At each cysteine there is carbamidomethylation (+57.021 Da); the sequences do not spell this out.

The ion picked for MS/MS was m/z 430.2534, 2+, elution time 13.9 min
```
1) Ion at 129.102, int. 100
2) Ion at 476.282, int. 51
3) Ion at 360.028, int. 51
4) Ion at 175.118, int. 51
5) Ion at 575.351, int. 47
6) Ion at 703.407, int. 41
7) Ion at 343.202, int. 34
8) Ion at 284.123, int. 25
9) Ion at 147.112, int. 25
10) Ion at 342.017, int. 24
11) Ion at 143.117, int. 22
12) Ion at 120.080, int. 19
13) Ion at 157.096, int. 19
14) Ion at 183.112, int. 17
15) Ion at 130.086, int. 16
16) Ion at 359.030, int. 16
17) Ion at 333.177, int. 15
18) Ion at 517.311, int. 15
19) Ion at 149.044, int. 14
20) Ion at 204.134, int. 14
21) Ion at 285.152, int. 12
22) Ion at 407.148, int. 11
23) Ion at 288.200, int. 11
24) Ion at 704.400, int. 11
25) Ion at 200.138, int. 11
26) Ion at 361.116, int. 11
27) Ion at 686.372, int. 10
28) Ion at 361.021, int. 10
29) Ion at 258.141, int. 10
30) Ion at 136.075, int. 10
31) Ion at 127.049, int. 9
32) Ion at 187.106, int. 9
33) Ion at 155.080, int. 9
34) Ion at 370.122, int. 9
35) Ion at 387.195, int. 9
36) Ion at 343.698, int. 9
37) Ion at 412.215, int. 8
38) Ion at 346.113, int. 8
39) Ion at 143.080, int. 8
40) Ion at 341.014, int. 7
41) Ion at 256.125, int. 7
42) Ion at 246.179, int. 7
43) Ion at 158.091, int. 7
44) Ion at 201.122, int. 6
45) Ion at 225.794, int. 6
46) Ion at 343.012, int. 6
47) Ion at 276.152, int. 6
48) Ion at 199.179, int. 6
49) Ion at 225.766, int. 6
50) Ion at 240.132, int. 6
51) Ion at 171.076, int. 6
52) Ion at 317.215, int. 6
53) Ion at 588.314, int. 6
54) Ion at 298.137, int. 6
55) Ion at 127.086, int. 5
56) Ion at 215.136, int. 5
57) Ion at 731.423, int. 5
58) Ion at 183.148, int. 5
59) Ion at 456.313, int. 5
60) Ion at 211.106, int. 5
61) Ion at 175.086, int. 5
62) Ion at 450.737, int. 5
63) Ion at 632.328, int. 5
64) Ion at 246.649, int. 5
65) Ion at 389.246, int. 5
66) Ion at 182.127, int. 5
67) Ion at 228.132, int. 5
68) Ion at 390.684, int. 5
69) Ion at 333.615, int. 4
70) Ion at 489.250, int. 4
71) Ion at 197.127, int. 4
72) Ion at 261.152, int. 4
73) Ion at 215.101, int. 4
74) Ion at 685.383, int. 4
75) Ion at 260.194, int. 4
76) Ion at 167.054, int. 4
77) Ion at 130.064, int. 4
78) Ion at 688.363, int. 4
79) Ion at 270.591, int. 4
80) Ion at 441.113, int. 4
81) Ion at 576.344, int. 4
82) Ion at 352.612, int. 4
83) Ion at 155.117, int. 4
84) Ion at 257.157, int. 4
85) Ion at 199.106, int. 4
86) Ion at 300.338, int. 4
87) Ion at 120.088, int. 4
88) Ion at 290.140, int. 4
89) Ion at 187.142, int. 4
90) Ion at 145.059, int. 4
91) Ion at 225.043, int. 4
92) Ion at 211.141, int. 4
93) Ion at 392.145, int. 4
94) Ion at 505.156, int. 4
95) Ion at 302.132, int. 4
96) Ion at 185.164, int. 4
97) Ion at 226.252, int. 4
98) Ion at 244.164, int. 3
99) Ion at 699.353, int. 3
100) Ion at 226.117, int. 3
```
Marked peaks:
175.118  y1 +R
288.200  y2 +L
389.246  y3 +T
476.282  y4 +S
575.351  y5 +V
703.407  y6 +Q
157.096  b2 +GV
285.152  b3 +Q
685.383  b7
158.091  y1-NH3
686.372  y6-NH3
343.202  y6-H2O++
343.698  y6-NH3++
129.102  a2
257.157  a3
Leading candidate: GVQVSTLR
Reliability: very high, 99%
Modifications: none | Chemical formula: C36H66N12O12 | Calculated monoisotopic mass: 858.4923 Da | Intensity explained: 37% | Bonds covered: 6 of 7 | Observed mass: 858.492 Da | Stretches of unproven order: G1-V2

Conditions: Source species: Arabidopsis thaliana. The study looks for proteins that interact with QQS during Arabidopsis pollen development. Anther proteins from wild type and from plants overexpressing tagged QQS (35S:QQS-Flag or 35S:QQS-GFP) at flower stages 12-15 were immunoprecipitated with anti-Flag or GFP-Trap beads and analysed by mass spectrometry. Peptides were generated by digestion with trypsin. Fragmentation: HCD; instrument: LTQ.